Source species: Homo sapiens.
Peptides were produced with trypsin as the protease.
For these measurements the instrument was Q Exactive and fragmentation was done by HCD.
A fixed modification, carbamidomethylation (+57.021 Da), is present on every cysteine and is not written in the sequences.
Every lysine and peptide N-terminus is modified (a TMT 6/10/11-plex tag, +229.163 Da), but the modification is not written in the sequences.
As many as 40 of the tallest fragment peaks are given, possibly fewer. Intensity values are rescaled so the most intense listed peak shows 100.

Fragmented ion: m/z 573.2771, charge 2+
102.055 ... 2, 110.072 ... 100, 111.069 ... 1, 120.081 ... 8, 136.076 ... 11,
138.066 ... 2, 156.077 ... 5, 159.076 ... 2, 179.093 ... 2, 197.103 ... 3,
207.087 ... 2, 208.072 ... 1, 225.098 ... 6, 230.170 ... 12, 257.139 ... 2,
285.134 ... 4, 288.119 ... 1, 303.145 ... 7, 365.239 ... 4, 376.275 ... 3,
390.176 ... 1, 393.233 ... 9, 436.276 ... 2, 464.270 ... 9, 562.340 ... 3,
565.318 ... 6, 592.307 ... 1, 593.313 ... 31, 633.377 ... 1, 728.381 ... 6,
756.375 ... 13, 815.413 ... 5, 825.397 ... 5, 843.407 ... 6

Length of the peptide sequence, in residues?
Peptide length = 7 residues.

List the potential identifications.
YAEYSHF
Conf.: 0.95

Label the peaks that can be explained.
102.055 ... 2 imm. E, 110.072 ... 100 imm. H, 111.069 ... 1 ?, 120.081 ... 8 imm. F, 136.076 ... 11 imm. Y,
138.066 ... 2 ?, 156.077 ... 5 ?, 159.076 ... 2 ?, 179.093 ... 2 ?, 197.103 ... 3 int. SH-CO,
207.087 ... 2 int. SH-H2O, 208.072 ... 1 ?, 225.098 ... 6 int. SH, 230.170 ... 12 whole tag, 257.139 ... 2 ?,
285.134 ... 4 y2-H2O, 288.119 ... 1 ?, 303.145 ... 7 y2, 365.239 ... 4 a1, 376.275 ... 3 ?,
390.176 ... 1 y3, 393.233 ... 9 b1, 436.276 ... 2 a2, 464.270 ... 9 b2, 562.340 ... 3 ?,
565.318 ... 6 a3, 592.307 ... 1 ?, 593.313 ... 31 b3, 633.377 ... 1 ?, 728.381 ... 6 a4,
756.375 ... 13 b4, 815.413 ... 5 a5, 825.397 ... 5 b5-H2O, 843.407 ... 6 b5

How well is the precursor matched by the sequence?
theoretical_mz=573.2769; error=+0.4 ppm.

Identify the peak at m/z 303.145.
The m/z 303.145 peak is y2, meaning the last 2 residues (HF), charge 1+.

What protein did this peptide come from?
Angiopoietin-related protein 7 (ANGPTL7, O43827), residues 232 to 238.

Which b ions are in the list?
b1, b2, b3, b4 and b5.